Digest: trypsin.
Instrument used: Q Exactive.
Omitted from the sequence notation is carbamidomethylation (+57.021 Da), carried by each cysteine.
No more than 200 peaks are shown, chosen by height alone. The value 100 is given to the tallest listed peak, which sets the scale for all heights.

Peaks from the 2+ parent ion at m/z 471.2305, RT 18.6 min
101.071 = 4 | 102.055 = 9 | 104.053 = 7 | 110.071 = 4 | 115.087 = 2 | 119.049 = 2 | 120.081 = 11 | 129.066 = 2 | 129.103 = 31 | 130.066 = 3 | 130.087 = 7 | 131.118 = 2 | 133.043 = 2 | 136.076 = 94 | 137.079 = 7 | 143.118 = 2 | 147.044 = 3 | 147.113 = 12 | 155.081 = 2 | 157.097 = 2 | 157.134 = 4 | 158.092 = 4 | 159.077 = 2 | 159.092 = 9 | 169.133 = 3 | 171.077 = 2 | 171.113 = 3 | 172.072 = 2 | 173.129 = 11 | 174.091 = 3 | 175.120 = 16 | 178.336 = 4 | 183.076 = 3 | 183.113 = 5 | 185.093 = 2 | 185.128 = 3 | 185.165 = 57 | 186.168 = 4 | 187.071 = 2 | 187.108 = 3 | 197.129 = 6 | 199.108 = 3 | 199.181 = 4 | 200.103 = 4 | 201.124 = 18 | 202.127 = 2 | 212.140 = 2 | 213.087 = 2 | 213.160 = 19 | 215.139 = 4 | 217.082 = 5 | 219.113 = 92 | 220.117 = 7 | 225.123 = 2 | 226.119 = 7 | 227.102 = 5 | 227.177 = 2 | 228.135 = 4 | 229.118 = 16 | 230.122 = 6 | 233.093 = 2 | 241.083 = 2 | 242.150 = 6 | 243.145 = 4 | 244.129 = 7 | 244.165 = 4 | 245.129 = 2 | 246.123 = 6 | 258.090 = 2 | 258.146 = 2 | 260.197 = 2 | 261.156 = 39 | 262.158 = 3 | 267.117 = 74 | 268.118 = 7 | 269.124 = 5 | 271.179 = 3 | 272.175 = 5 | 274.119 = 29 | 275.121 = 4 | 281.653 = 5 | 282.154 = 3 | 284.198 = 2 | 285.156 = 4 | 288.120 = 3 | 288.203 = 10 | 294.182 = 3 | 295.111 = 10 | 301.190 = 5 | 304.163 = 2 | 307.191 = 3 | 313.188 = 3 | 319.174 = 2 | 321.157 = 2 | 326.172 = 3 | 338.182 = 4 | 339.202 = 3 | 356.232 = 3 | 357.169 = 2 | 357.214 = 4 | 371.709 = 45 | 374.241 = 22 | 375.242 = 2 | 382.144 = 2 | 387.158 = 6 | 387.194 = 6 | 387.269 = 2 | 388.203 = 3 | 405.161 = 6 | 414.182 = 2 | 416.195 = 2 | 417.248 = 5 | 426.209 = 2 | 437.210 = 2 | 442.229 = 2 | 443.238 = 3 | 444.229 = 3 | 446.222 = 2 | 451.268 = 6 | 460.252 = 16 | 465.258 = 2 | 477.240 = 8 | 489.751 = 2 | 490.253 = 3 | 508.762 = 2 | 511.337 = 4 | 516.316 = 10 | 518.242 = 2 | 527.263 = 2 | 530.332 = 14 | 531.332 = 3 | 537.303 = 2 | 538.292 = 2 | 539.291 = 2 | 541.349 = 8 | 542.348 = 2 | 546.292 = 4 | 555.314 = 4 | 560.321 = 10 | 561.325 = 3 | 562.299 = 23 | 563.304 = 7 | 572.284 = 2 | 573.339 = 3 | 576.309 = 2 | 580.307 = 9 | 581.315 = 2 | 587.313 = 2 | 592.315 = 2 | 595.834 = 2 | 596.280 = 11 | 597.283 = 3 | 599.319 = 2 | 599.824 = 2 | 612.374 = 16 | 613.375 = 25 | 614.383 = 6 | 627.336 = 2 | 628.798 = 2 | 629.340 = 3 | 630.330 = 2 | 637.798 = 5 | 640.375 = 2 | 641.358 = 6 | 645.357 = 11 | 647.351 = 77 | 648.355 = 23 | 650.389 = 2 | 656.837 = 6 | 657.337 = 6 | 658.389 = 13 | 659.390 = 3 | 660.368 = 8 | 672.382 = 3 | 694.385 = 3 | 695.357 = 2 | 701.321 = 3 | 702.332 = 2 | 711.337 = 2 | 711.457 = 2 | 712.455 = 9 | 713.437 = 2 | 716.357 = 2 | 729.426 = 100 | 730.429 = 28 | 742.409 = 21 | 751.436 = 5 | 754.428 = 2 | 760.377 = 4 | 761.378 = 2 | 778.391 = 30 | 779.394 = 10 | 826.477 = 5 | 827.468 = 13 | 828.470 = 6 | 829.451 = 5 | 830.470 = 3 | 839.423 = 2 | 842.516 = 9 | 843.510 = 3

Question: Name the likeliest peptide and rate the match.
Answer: YMSWINK
Certainty: confident, 99%

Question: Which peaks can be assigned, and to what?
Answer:
- 104.053: immonium M
- 129.103: y1-H2O
- 130.087: y1-NH3
- 136.076: immonium Y
- 137.079: immonium Y iso1
- 147.113: y1
- 159.092: immonium W
- 243.145: y2-H2O
- 244.129: y2-NH3
- 261.156: y2
- 262.158: y2 iso1
- 267.117: a2
- 268.118: a2 iso1
- 295.111: b2
- 356.232: y3-H2O
- 357.214: y3-NH3
- 374.241: y3
- 375.242: y3 iso1
- 382.144: b3
- 405.161: int(MSW)
- 518.242: int(MSWI)
- 560.321: y4
- 561.325: y4 iso1
- 629.340: y5-H2O
- 630.330: y5-NH3
- 647.351: y5
- 648.355: y5 iso1
- 760.377: y6-H2O
- 761.378: y6-H2O iso1
- 778.391: y6
- 779.394: y6 iso1

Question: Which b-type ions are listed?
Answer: b2 and b3.

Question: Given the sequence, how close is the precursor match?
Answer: Calculated m/z 471.2311 implies an error of -1.3 ppm.